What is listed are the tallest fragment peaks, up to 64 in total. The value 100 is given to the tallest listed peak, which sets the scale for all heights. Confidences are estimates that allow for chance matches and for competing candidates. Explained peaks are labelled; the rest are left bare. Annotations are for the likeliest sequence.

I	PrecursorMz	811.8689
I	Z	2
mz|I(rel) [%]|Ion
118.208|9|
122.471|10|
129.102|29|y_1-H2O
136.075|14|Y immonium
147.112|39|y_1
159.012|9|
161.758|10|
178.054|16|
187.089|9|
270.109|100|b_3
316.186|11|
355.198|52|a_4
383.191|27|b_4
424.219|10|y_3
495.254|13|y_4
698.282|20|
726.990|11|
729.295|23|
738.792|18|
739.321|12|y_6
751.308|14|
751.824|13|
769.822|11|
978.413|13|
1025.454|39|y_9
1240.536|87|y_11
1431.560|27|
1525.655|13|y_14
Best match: PGDISQSQADEANYK
Conf.: 99%
Formula: C67H103N19O28 | Theoretical neutral mass: 1621.7220 Da | Precursor mass error: +0.8 ppm | Peptide ends: one end was not made by the enzyme

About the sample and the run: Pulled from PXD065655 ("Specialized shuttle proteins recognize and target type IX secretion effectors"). Organism of origin: Flavobacterium johnsoniae. For digestion, trypsin was used. MS used: Q Exactive Plus. Peaks come from MaxQuant's processed lists, in which most multiply charged fragments are given as 1+.